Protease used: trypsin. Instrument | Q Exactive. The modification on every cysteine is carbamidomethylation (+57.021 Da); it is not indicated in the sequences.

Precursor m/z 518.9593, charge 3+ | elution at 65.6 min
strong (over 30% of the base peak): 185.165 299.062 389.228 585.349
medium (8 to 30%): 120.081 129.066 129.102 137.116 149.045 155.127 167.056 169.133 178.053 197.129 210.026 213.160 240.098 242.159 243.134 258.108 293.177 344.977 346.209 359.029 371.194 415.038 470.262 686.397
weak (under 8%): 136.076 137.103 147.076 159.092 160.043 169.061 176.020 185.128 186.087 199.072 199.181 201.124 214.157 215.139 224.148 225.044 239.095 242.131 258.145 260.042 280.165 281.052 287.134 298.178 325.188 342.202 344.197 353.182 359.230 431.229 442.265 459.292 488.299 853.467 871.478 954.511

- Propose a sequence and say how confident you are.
  1) VLEQLTGQTPVFSK[+8.0142], 0.99

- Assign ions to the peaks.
  120.08  imm F
137.12  y1-H2O
155.13  y1
185.17  a2
213.16  b2
224.15  y2-H2O
242.16  y2
280.17  int TPV-H2O
287.13  int TGQ
293.18  y5 2+
298.18  int TPV
342.20  b3
344.20  int PVF
353.18  int LEQ-H2O
371.19  int LEQ
389.23  y3
431.23  int PVFS
442.27  a4
470.26  b4
488.30  y4
585.35  y5
686.40  y6
853.47  y8-H2O
871.48  y8
954.51  y9-H2O